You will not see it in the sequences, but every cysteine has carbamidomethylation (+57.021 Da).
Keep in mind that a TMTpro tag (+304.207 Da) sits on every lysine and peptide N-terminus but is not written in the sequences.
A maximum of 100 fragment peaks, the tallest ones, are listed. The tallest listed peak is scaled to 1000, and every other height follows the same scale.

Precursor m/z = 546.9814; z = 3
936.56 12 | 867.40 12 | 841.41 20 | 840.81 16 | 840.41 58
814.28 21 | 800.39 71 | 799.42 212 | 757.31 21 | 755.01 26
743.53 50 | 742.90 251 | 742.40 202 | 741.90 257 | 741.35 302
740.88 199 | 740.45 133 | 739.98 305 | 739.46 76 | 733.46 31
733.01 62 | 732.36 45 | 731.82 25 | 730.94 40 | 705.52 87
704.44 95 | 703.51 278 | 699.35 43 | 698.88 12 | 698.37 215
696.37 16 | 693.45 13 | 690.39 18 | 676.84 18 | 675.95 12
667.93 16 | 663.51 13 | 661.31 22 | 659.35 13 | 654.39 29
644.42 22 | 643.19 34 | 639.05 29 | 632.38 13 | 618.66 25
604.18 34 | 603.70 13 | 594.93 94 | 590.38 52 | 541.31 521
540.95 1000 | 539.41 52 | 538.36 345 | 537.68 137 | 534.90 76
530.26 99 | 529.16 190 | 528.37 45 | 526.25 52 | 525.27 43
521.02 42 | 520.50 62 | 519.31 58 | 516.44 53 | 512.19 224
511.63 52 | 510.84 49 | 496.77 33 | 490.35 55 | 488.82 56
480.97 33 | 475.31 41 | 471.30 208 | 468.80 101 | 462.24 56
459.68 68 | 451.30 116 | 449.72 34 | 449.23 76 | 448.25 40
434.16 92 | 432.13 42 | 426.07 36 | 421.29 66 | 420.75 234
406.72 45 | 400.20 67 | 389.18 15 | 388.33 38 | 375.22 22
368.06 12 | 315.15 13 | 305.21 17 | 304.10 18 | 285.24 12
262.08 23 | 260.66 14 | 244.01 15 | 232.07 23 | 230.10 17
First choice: VWLHTCSK (prob. 99%)
Modifications: only the fixed ones; Formula: C62[13C]14H121N15[15N]4O18S; Calculated mass: 1637.9209 Da; Precursor error: +0.9 ppm; Cleavages seen: 6 of 7; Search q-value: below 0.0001; Order not shown by the fragments: V1-W2
Identified fragments:
mz,ion
451.30,y1
538.36,y2
698.37,y3
799.42,y4
400.20,y4(2+)
468.80,y5(2+)
525.27,y6(2+)
590.38,b2
703.51,b3
840.41,b4
420.75,b4(2+)
471.30,b5(2+)
594.93,b7(2+)
540.95,prec-H2O(3+)
539.41,y2 13C
704.44,b3 13C
800.39,y4 13C

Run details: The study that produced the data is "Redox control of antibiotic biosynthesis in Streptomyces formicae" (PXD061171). The origin of the sample is Streptomyces formicae. Recorded for this sample: material: whole-cell biomass; medium: SFM agar; time: 5 days growth. The sample was digested using trypsin. Spectra from Orbitrap Eclipse, fragmentation method CID. Fragment masses are of low resolution, good to about 0.5 m/z.